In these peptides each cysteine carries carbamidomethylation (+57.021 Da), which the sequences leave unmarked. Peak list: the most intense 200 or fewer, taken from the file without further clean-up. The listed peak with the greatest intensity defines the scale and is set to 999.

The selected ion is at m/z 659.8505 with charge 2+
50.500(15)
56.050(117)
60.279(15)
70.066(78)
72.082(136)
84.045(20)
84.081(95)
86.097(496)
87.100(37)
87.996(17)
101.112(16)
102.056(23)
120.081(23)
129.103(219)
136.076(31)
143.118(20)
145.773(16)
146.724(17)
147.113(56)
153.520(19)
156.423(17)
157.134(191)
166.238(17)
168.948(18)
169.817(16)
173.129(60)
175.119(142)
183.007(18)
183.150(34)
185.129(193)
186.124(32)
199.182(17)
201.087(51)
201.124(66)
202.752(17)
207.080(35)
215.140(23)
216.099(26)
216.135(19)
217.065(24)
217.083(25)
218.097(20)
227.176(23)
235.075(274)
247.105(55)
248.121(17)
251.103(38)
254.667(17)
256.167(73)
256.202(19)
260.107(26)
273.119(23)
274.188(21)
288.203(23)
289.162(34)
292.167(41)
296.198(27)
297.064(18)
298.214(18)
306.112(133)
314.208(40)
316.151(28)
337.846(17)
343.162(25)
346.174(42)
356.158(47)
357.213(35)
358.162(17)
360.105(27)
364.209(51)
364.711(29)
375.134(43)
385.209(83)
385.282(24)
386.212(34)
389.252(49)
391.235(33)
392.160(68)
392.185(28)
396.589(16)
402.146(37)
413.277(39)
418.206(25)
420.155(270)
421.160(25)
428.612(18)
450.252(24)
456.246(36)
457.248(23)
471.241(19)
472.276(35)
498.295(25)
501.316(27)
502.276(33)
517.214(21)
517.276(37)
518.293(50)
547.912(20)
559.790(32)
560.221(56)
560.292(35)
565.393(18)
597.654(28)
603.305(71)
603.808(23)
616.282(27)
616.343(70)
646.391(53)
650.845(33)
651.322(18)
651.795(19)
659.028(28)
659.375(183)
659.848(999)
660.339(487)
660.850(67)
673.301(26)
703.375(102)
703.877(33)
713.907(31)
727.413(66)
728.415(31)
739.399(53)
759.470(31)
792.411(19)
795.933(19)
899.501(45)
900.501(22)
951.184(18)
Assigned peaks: {"175.12": "y_1 +R", "288.20": "y_2 +L", "389.25": "y_3 +T", "518.29": "y_4 +E", "646.39": "y_5 +K", "759.47": "y_6 +L", "502.28": "y_8^2 +ED", "559.79": "y_9^2 +D", "603.31": "y_10^2 +S", "201.12": "b_2 +LS", "316.15": "b_3 +D", "560.22": "b_5 +ED", "673.30": "b_6 +L", "173.13": "a_2", "650.85": "parent-H2O^2", "659.85": "parent^2", "357.21": "DLK internal", "358.16": "EDL internal", "360.11": "DED internal", "472.28": "LKET internal", "84.05": "imm(E-H2O)", "84.08": "imm(K-NH3)", "86.10": "imm(L/I)", "102.06": "imm(E)", "87.10": "imm(L/I) iso1", "560.29": "y_9^2 iso1", "603.81": "y_10^2 iso1"}
Proposed sequence: LSDEDLKETLR
Assignment confidence: 90%
Other candidates: none found
Molecular formula: C55H95N15O22 | Intensity explained: 34% | Backbone bonds with an ion: 9 of 10 | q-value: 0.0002 | Organism: Cryptococcus neoformans | Residues the ladder does not order: E4-D5
Likely co-fragmented peptide: LAAELAYGKDSKPLVENR/3 at m/z 658.69, with b_2 185.13, b_3 256.17, y_2 289.16, b_4 385.21, y_3 418.21, b_5 498.30, y_4 517.28, y_6 727.41

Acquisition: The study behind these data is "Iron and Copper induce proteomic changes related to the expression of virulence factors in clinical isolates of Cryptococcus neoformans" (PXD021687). Organism of origin: Cryptococcus neoformans VNI. Peptides were generated by digestion with trypsin. Tandem mass spectra were obtained on Q Exactive HF.